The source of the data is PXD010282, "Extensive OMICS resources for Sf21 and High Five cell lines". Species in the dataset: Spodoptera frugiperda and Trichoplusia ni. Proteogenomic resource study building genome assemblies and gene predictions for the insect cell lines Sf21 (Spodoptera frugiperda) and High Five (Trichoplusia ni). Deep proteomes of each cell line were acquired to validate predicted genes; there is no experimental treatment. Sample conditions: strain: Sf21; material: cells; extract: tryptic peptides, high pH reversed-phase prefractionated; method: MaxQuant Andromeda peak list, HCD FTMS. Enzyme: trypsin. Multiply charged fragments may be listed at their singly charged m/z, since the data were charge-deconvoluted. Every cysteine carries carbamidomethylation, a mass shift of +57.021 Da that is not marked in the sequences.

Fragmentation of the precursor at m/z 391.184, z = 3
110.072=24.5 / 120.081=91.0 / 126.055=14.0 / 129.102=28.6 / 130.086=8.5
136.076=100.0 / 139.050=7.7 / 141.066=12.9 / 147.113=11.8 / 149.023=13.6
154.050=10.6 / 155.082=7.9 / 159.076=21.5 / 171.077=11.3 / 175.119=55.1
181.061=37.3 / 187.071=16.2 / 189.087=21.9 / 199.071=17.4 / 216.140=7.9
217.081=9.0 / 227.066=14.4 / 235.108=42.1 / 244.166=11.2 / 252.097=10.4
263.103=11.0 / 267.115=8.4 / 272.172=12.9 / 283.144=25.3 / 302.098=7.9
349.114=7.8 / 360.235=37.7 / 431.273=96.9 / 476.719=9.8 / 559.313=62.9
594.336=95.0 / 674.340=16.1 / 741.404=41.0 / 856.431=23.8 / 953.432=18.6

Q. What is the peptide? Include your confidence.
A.
1. EDADFYAGKR	95%
2. DDAEFYAGKR	5%
The fragments do not clearly separate these candidates.

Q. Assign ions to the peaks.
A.
120.081  imm F
136.076  imm Y
159.076  internal-DA-CO
175.119  y1
187.071  internal-DA
216.140  y4²⁺
217.081  a2
227.066  b2-H2O
235.108  internal-YA
263.103  internal-DF
302.098  internal-DAD
360.235  y3
431.273  y4
594.336  y5
741.404  y6
856.431  y7

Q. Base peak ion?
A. m/z 136.076 is due to imm Y, that is, the immonium ion of tyrosine.